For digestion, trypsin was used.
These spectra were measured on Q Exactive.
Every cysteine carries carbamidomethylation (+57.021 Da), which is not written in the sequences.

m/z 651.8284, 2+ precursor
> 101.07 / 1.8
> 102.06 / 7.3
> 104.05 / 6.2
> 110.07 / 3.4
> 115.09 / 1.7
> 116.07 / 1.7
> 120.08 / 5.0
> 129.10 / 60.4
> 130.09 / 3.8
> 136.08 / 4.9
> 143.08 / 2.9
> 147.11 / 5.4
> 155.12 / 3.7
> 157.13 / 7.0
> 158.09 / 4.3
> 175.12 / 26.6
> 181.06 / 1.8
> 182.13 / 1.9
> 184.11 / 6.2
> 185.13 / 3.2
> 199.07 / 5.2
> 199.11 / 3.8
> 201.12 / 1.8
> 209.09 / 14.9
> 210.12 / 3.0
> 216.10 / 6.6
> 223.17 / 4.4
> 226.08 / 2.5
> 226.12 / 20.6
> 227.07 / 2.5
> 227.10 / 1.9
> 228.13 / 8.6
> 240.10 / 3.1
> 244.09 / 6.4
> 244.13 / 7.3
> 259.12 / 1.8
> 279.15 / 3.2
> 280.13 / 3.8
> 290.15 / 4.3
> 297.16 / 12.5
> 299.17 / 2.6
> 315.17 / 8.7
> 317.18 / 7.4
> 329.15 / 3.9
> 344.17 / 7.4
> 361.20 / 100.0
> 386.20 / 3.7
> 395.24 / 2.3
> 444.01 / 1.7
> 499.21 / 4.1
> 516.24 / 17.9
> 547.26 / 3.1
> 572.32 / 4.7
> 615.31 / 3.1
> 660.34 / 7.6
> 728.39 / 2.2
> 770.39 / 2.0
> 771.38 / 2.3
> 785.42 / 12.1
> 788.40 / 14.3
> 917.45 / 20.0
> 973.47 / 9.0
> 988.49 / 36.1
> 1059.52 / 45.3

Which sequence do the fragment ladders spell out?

From precursor m/z 651.8284 and charge 2+, the neutral mass comes to 1301.642 Da.

The y series goes from the C-terminus, and its starting value is water plus a proton (19.018):
y1 175.12: +156.10 = R
y2 361.20: +186.08 = W
y 547.26: +186.06 = a gap that could be W, or A + D, or E + G
y 660.34: +113.08 = L/I
y 788.40: +128.06 = Q
y 917.45: +129.05 = E
y 988.49: +71.04 = A
y 1059.52: +71.03 = A
Remaining mass between the last y ion and MH+: 243.13 = a gap that could be D + K, or R + S

The b ions, taken from the N-terminus, build up from a proton (1.007):
b2 244.13: +243.12 = a gap that could be D + K, or R + S
b3 315.17: +71.04 = A
b4 386.20: +71.03 = A

Result: <gap 243.12>AAEQL<gap 186.06>WR, incomplete where a mass is shown. Any L could be I.

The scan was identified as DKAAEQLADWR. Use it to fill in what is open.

- DK: calculated 243.122, observed 243.12
- AD: calculated 186.064, observed 186.06
Whole peptide: calculated 1301.636 Da, measured 1301.642.

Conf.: confident, 99%
Peaks accounted for: 101.07 (imm Q), 102.06 (imm E), 115.09 (internal AA-28), 143.08 (internal AA), 157.13 (internal LA-28), 158.09 (y1-17), 175.12 (y1), 185.13 (internal LA), 226.12 (b2-18), 227.10 (b2-17), 244.13 (b2), 297.16 (b3-18), 315.17 (b3), 329.15 (internal AEQ), 344.17 (y2-17), 361.20 (y2), 386.20 (b4), 547.26 (y4), 660.34 (y5), 770.39 (y6-18), 771.38 (y6-17), 788.40 (y6), 917.45 (y7), 988.49 (y8), 1059.52 (y9)
Probably co-isolated: NESGMGLVPEDR, 2+, precursor 652.30. Ions: 244.09 (b2), 290.15 (y2), 516.24 (y4), 615.31 (y5), 728.39 (y6), 785.42 (y7), 973.47 (y9)